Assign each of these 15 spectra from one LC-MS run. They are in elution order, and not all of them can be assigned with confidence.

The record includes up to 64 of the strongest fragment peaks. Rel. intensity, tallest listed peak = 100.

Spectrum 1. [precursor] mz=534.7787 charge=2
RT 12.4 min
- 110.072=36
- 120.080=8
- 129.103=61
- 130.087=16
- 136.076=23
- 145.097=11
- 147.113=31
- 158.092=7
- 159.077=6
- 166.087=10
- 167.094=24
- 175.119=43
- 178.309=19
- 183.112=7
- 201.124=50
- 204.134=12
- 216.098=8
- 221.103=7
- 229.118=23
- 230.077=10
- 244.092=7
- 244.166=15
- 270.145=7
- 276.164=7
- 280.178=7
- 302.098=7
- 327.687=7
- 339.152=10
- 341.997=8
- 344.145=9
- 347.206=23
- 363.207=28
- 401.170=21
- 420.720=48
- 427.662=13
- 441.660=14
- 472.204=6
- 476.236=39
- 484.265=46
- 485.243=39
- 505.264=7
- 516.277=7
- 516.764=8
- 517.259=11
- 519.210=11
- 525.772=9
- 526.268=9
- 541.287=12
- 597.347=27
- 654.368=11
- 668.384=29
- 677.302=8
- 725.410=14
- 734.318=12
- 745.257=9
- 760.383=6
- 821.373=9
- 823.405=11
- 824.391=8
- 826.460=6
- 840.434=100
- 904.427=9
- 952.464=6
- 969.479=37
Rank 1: VED(+57.02)ALHATR (confidence 65%)
Precursor neutral mass: 1067.543 Da
Fragment matches: 175.119: y1, 276.164: y2, 347.206: y3, 484.265: y4, 597.347: y5, 668.384: y6, 840.434: y7, 420.720: y7^2, 969.479: y8, 485.243: y8^2, 229.118: b2, 401.170: b3, 472.204: b4, 158.092: y1-NH3, 823.405: y7-NH3, 952.464: y8-NH3, 476.236: y8-H2O^2, 201.124: a2, 525.772: precursor-H2O^2, 526.268: precursor-NH3^2, 216.098: int D(+57.02)A-CO, 244.092: int D(+57.02)A, 302.098: int ED(+57.02), 110.072: imm. H

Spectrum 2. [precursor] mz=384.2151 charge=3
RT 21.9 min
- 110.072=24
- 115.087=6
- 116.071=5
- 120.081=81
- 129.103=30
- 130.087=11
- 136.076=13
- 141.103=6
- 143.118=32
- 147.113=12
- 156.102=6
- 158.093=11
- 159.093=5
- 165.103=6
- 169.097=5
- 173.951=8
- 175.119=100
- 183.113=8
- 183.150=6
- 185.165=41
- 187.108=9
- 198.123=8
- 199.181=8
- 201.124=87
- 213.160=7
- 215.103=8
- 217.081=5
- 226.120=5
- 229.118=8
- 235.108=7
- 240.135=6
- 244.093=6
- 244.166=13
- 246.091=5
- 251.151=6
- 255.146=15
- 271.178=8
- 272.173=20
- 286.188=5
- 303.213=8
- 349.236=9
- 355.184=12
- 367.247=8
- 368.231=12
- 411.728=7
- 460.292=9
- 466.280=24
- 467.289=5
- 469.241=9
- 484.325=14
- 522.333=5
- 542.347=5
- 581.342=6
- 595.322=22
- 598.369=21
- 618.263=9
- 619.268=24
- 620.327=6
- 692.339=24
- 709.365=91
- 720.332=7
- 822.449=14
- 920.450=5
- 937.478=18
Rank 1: LVDINEYKR as its M+1 isotope (confidence 99%)
Modifications: none
Molecular formula: C51H84N14O16
Precursor neutral mass: 1149.623 Da (M+1 peak)
Fragment matches: 175.119: y1, 303.213: y2, 466.280: y3, 595.322: y4, 709.365: y5, 355.184: y5^2, 822.449: y6, 411.728: y6^2, 937.478: y7, 469.241: y7^2, 213.160: b2, 158.093: y1-NH3, 286.188: y2-NH3, 692.339: y5-NH3, 920.450: y7-NH3, 185.165: a2, 187.108: int VD-CO, 201.124: int DI-CO, 215.103: int VD, 229.118: int DI, 244.093: int NE, 136.076: imm. Y

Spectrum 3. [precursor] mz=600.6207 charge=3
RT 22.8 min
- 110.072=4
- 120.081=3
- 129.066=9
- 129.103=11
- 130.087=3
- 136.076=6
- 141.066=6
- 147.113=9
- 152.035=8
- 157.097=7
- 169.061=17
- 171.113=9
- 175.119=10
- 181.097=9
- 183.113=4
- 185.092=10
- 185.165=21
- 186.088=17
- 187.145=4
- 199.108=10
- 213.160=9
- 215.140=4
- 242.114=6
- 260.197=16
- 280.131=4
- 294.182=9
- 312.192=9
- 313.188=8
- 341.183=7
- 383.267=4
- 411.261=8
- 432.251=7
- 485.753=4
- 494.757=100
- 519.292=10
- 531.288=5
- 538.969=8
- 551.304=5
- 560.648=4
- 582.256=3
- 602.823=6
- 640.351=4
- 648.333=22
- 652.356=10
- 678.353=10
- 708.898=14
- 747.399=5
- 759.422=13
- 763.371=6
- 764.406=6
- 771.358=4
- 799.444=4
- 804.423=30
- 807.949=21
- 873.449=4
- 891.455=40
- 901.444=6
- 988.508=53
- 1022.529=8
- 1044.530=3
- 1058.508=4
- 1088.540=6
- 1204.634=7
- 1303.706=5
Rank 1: ADPTEQVTSVQEMHAR as its M+1 isotope (confidence 40%)
Precursor neutral mass: 1798.840 Da (M+1 peak)
Fragment matches: 175.119: y1, 771.358: y6, 1058.508: y9, 169.061: b2-H2O, 110.072: imm. H

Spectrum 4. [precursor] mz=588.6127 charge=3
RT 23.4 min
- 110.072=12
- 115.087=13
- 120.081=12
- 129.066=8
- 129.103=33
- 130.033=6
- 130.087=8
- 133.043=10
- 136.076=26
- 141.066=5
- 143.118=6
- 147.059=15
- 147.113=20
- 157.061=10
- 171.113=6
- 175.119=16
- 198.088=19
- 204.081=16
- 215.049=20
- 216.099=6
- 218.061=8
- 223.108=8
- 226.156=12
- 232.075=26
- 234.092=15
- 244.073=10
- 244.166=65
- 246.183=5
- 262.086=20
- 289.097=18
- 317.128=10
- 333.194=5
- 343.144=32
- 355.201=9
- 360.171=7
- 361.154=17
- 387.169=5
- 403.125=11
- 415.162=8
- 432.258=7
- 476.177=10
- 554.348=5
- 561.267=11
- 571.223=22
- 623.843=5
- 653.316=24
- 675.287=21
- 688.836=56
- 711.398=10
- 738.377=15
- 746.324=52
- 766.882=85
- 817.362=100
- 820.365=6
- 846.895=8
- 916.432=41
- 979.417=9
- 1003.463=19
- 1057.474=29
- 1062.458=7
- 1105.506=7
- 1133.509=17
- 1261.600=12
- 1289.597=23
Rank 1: AC(+57.02)GVAGVR(+14.02)PGEYC(+57.02)EPK (confidence 80%); AC(+57.02)GVAGVRPGE(+14.02)YC(+57.02)EPK (confidence 5%)
These differ only in where the modification sits.
Precursor neutral mass: 1762.816 Da
Fragment matches (best match): 147.113: y1, 244.166: y2, 979.417: y8, 653.316: y11^2, 688.836: y12^2, 738.377: y13^2, 766.882: y14^2, 846.895: y15^2, 232.075: b2, 289.097: b3, 129.103: y1-H2O, 130.087: y1-NH3, 226.156: y2-H2O, 355.201: y3-H2O, 204.081: a2, 317.128: int C(+57.02)GV, 133.043: imm. C(cam), 136.076: imm. Y

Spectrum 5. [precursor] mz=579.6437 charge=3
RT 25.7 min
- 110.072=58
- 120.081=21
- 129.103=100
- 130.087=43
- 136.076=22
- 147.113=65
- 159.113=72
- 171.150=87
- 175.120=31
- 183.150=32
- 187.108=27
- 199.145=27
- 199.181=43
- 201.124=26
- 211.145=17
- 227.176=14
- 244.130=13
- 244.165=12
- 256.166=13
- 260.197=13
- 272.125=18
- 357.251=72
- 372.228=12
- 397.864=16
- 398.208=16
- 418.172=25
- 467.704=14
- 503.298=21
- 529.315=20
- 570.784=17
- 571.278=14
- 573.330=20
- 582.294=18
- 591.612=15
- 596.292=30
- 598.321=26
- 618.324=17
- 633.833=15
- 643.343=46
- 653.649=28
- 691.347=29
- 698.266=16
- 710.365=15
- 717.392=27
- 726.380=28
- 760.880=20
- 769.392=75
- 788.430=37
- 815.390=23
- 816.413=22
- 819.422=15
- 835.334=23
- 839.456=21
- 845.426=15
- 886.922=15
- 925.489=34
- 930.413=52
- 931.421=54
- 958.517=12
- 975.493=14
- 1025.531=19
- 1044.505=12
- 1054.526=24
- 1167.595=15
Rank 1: VVGVDVNQHAVDTINR as its M+1 isotope (confidence 99%)
Modifications: none
Molecular formula: C73H122N24O25
Precursor neutral mass: 1735.909 Da (M+1 peak)
Fragment matches: 175.120: y1, 503.298: y4, 618.324: y5, 717.392: y6, 788.430: y7, 925.489: y8, 1167.595: y10, 633.833: y11^2, 691.347: y12^2, 769.392: y14^2, 199.145: b2, 256.166: b3, 760.880: y14-NH3^2, 171.150: a2, 272.125: int GVD, 110.072: imm. H

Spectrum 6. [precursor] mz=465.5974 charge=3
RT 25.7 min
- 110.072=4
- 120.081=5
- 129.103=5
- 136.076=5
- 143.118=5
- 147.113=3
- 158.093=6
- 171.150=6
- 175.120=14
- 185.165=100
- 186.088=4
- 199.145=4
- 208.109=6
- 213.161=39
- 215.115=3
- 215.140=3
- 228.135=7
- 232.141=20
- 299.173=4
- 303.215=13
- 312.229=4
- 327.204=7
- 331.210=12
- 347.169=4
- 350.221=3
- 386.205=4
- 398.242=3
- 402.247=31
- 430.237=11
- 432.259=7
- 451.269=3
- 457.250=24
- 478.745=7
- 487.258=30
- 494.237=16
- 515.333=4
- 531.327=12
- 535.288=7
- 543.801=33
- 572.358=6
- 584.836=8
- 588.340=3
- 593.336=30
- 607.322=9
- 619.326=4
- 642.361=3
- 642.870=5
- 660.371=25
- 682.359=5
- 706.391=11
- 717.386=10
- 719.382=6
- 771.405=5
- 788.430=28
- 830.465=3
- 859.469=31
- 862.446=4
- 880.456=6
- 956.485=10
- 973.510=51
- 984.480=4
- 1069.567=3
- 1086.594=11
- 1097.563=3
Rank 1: unknown
Precursor neutral mass: 1393.770 Da

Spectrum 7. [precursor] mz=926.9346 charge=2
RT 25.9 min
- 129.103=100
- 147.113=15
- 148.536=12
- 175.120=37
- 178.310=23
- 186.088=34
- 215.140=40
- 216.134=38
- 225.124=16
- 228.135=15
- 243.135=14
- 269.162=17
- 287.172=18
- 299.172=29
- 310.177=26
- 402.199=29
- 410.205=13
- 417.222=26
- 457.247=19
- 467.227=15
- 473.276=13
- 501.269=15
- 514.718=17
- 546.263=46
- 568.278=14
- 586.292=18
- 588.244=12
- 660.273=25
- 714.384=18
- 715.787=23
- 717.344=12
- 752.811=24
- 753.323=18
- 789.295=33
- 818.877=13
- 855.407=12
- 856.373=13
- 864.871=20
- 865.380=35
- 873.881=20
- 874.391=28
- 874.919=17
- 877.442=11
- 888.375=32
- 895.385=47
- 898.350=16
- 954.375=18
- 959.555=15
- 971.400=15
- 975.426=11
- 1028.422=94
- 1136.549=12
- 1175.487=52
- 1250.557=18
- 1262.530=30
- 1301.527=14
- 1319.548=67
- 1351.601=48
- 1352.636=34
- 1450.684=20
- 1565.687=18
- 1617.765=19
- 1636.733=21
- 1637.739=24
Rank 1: SKADVTDEEYKEFYK as its M+1 isotope (confidence 99%)
Modifications: none
Molecular formula: C83H122N18O30
Precursor neutral mass: 1851.855 Da (M+1 peak)
Fragment matches: 147.113: y1, 310.177: y2, 457.247: y3, 586.292: y4, 714.384: y5, 877.442: y6, 568.278: y8^2, 1250.557: y9, 1351.601: y10, 1450.684: y11, 1565.687: y12, 1636.733: y13, 818.877: y13^2, 216.134: b2, 287.172: b3, 402.199: b4, 501.269: b5, 717.344: b7, 975.426: b9, 129.103: y1-H2O, 269.162: b3-H2O, 473.276: a5, 1637.739: y13 iso1

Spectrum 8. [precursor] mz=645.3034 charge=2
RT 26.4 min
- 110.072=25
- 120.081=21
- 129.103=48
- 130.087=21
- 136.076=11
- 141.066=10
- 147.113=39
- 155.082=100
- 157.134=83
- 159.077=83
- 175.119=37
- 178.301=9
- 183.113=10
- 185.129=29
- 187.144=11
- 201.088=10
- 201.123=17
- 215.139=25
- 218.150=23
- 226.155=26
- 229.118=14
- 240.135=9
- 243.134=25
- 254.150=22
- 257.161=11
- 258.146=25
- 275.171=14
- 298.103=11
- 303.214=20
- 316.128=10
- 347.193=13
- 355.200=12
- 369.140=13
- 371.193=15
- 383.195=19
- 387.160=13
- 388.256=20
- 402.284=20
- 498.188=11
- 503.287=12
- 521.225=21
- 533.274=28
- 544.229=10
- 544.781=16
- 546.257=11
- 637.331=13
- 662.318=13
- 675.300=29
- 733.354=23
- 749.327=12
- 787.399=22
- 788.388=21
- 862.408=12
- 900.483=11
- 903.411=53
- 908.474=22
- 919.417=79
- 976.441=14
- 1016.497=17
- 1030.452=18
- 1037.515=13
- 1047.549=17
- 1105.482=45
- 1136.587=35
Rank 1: ALE(+57.02)GEAEWEAK (confidence 60%); ALEGE(+57.02)AEWEAK (confidence 10%)
These differ only in where the modification sits.
Precursor neutral mass: 1288.592 Da
Fragment matches (best match): 147.113: y1, 218.150: y2, 347.193: y3, 533.274: y4, 662.318: y5, 733.354: y6, 919.417: y8, 1105.482: y9, 185.129: b2, 371.193: b3, 129.103: y1-H2O, 130.087: y1-NH3, 201.123: y2-NH3, 157.134: a2

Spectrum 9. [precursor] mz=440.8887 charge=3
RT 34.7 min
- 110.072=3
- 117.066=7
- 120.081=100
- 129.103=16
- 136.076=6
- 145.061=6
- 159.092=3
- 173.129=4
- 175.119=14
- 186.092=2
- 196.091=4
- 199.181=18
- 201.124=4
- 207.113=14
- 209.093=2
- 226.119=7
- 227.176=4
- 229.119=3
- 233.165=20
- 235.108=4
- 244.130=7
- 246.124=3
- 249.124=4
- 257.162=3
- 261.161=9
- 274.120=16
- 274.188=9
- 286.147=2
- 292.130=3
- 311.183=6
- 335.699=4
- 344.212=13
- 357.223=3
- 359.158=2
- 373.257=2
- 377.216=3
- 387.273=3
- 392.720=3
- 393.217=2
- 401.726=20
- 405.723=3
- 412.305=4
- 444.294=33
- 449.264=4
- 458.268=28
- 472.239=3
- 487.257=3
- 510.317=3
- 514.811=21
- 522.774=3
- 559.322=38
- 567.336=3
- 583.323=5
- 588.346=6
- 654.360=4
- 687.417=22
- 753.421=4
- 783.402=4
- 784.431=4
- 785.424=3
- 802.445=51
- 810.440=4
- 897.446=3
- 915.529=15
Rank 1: FEAYGWH(+57.02)VVR (confidence 70%)
Precursor neutral mass: 1319.644 Da
Fragment matches: 175.119: y1, 274.188: y2, 373.257: y3, 567.336: y4, 753.421: y5, 377.216: y5^2, 810.440: y6, 405.723: y6^2, 487.257: y7^2, 522.774: y8^2, 257.162: y2-NH3, 249.124: a2, 292.130: int AYG, 110.072: imm. H, 120.081: imm. F, 136.076: imm. Y, 159.092: imm. W

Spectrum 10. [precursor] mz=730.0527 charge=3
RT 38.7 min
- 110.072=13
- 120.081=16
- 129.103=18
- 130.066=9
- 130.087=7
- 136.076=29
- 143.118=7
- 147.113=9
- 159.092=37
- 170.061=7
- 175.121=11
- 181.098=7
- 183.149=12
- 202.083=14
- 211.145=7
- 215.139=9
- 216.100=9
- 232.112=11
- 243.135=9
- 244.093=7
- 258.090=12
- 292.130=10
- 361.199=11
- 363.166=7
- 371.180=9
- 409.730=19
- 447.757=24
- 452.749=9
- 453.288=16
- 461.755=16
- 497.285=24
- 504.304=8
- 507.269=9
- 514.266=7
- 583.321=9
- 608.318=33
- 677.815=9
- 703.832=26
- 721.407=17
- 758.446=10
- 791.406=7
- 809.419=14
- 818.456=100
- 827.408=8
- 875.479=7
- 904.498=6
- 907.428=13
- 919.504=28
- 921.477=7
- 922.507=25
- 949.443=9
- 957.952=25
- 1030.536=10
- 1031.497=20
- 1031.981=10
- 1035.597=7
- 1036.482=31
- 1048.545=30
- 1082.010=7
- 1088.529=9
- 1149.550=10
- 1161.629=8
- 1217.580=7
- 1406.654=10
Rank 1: (+57.02)-GLMAKPDGSIIETPITANFR (confidence 20%); GLMAKPD(+57.02)GSIIETPITANFR (confidence 10%)
These differ only in where the modification sits.
Precursor neutral mass: 2187.136 Da
Fragment matches (best match): 175.121: y1, 507.269: y4, 608.318: y5, 721.407: y6, 818.456: y7, 409.730: y7^2, 919.504: y8, 1048.545: y9, 1161.629: y10, 827.408: b8, 514.266: b10^2, 1030.536: y9-H2O, 120.081: imm. F

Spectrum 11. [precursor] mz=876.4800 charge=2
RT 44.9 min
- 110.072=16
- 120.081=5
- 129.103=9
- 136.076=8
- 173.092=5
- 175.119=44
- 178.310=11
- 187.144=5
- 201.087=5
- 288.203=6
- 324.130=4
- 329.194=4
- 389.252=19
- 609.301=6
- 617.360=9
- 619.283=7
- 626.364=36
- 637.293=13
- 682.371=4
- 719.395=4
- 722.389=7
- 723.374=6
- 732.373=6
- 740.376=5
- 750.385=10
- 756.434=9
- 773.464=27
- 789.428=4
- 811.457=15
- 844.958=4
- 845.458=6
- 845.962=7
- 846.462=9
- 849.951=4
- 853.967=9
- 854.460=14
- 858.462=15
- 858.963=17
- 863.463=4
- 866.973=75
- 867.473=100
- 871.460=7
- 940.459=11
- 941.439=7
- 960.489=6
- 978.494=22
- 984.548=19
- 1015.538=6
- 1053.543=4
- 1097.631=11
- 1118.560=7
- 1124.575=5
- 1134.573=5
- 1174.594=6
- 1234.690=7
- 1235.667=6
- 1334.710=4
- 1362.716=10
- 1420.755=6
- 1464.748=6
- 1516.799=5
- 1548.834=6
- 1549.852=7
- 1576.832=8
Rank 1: EALGEHILDRVETIR as its M+1 isotope (confidence 99%)
Modifications: none
Molecular formula: C75H127N23O25
Precursor neutral mass: 1750.945 Da (M+1 peak)
Fragment matches: 175.119: y1, 288.203: y2, 389.252: y3, 617.360: y5, 773.464: y6, 626.364: y10^2, 719.395: y12^2, 811.457: y14^2, 201.087: b2, 637.293: b6, 750.385: b7, 863.463: b8, 978.494: b9, 1362.716: b12, 732.373: b13^2, 1576.832: b14, 756.434: y6-NH3, 871.460: y7-NH3, 984.548: y8-NH3, 1097.631: y9-NH3, 1234.690: y10-NH3, 682.371: y11-NH3^2, 1420.755: y12-NH3, 619.283: b6-H2O, 845.458: b8-H2O, 960.489: b9-H2O, 723.374: b13-H2O^2, 173.092: a2, 609.301: a6, 722.389: a7, 1334.710: a12, 1548.834: a14, 866.973: precursor-H2O^2, 867.473: precursor-NH3^2, 324.130: int GEH, 110.072: imm. H, 846.462: b8-H2O iso1

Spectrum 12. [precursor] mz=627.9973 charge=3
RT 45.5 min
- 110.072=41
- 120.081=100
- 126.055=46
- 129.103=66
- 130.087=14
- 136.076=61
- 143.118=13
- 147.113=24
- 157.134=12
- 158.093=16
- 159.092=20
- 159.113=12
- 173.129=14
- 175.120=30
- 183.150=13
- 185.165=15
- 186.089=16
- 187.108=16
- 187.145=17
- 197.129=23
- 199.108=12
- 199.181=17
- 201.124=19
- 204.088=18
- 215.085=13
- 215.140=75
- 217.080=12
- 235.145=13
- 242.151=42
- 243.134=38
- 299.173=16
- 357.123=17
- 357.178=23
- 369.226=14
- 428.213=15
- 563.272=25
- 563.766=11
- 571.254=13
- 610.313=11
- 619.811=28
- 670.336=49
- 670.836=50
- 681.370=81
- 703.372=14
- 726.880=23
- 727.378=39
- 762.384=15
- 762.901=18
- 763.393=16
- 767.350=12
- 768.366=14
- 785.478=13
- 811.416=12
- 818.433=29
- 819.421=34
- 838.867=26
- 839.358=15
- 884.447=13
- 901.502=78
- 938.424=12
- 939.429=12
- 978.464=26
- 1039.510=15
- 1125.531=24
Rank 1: LENALTLFC(+57.02)HPQSPPR as its M+2 isotope (confidence 90%)
Modifications: carbamidomethylation on C9
Molecular formula: C83H130N24O24S
Precursor neutral mass: 1880.970 Da (M+2 peak)
Fragment matches: 175.120: y1, 369.226: y3, 681.370: y6, 818.433: y7, 978.464: y8, 1125.531: y9, 563.272: y9^2, 619.811: y10^2, 670.336: y11^2, 726.880: y12^2, 819.421: y14^2, 243.134: b2, 357.178: b3, 428.213: b4, 158.093: y1-NH3, 215.140: a2, 186.089: int NA, 299.173: int NAL, 110.072: imm. H, 120.081: imm. F, 670.836: y11^2 iso1, 727.378: y12^2 iso1

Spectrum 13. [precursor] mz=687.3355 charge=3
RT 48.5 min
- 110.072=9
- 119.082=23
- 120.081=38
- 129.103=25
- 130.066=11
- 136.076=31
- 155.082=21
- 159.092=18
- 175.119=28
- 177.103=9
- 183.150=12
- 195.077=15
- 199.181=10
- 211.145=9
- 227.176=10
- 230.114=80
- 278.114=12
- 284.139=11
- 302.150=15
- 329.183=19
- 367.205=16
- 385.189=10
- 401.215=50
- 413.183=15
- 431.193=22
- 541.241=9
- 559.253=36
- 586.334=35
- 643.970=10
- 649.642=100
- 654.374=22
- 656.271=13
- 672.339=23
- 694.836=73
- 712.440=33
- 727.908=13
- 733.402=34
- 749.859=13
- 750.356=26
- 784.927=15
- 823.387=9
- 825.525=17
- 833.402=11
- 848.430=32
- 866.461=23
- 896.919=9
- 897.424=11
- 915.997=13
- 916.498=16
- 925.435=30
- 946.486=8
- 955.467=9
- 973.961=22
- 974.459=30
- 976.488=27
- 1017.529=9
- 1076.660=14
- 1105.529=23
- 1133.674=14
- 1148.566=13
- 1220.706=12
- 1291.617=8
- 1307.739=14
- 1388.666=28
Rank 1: no confident match
Precursor neutral mass: 2058.985 Da

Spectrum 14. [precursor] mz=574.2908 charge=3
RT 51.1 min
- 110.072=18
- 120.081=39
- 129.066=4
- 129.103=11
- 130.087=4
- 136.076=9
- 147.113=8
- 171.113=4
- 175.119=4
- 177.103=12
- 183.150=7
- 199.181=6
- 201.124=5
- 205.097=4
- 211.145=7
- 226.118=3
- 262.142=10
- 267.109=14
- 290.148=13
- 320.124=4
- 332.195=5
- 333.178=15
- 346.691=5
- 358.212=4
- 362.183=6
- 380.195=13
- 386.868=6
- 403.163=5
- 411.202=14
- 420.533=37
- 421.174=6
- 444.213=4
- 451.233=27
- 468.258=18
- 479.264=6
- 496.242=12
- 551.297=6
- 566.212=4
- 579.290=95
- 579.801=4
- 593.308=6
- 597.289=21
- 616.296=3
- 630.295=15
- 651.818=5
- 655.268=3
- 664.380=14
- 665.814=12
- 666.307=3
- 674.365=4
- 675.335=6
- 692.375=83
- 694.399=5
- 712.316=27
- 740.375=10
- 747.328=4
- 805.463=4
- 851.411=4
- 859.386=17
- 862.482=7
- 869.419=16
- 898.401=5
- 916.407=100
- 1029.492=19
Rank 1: none found
Precursor neutral mass: 1719.851 Da

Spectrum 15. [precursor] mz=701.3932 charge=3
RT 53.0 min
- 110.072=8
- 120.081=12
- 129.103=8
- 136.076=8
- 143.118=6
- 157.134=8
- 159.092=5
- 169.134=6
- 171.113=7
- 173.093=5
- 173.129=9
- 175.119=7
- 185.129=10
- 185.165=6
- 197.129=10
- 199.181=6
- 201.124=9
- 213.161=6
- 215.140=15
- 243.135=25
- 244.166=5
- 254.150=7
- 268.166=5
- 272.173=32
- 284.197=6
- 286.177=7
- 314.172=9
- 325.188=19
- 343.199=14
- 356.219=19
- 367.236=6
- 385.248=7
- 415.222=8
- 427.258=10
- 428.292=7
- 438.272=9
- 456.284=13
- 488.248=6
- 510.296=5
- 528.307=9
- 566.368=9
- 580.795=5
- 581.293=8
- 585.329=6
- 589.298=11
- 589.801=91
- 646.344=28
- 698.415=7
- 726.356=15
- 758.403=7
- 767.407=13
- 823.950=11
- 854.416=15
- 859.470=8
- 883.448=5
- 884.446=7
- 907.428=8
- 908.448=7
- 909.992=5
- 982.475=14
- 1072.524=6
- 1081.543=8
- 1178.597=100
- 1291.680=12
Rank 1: LGITALELLPVQQHSSE(+14.02)PR (confidence 65%)
Precursor neutral mass: 2101.158 Da
Fragment matches: 175.119: y1, 272.173: y2, 589.298: y5, 726.356: y6, 854.416: y7, 982.475: y8, 1081.543: y9, 1178.597: y10, 589.801: y10^2, 1291.680: y11, 646.344: y11^2, 767.407: y13^2, 823.950: y14^2, 859.470: y15^2, 909.992: y16^2, 171.113: b2, 284.197: b3, 385.248: b4, 456.284: b5, 698.415: b7, 580.795: y10-H2O^2, 581.293: y10-NH3^2, 758.403: y13-H2O^2, 367.236: b4-H2O, 438.272: b5-H2O, 143.118: a2, 428.292: a5, 157.134: int AL-CO, 169.134: int PV-CO, 173.093: int TA, 185.129: int AL, 197.129: int PV, 215.140: int IT, 243.135: int LE, 268.166: int ITA-H2O, 286.177: int ITA, 314.172: int ALE, 325.188: int PVQ, 343.199: int GITA, 356.219: int LEL, 415.222: int TALE, 427.258: int ALEL, 110.072: imm. H

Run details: Peptides were produced with trypsin as the protease. Run on Orbitrap Fusion Lumos, fragmented with HCD.